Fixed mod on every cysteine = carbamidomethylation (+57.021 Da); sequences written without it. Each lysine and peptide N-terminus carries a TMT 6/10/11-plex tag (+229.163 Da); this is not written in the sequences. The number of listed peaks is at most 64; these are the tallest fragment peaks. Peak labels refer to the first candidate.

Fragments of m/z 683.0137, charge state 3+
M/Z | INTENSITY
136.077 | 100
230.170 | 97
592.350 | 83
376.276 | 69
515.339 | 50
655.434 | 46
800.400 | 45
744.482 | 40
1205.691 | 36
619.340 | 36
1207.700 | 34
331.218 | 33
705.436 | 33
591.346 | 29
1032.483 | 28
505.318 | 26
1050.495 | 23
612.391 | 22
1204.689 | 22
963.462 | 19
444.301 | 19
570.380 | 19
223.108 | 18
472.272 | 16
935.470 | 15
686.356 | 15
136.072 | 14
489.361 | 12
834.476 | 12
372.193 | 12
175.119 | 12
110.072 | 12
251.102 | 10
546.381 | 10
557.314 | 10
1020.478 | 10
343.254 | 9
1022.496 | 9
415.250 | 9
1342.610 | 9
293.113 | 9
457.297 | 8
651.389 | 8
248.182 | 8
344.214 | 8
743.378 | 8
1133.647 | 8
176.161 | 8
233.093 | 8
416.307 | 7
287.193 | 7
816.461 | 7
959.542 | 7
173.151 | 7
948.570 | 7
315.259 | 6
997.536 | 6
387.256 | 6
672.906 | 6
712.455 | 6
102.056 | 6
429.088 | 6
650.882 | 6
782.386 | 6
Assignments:
- imm E, 102.06
- imm Y, 136.08
- internal YS-CO, 223.11
- whole tag, 230.17
- internal YS-H2O, 233.09
- internal YS, 251.10
- internal YE, 293.11
- b(1), 331.22
- y(4)-H2O(2+), 344.21
- y(1), 376.28
- y(2), 505.32
- b(3), 557.31
- y(3), 592.35
- b(4), 686.36
- y(4), 705.44
- b(5), 743.38
- b(6)-H2O, 782.39
- b(6), 800.40
- y(5)-H2O, 816.46
- y(5), 834.48
- a(7), 935.47
- b(7), 963.46
- y(6), 997.54
- a(8), 1022.50
- b(8)-H2O, 1032.48
- b(8), 1050.50
- b(10), 1342.61
Peptide: TPEEGGYSYEISEK
ID confidence: firm, 99%
Next best: nothing close
Modified residues: only the fixed ones; Elemental formula: C85[13C]8H141N17[15N]2O32; Precursor error: -0.3 ppm; Intensity explained: 55%; Bonds covered: 12 of 13; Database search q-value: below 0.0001; Protein's organism: Rattus norvegicus; Order not fixed by the main ion series: P2-E3

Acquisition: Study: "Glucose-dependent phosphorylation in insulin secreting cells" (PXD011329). Source species: Rattus norvegicus. The sample: strain: INS-1E; material: cell lysate; medium: Krebs-Ringer bicarbonate HEPES buffer; multiplexed conditions: high glucose 16.7 mM and low glucose 2.5 mM at 5, 30 and 60 min. Proteins were digested with trypsin. The peptides were measured on LTQ Orbitrap Elite.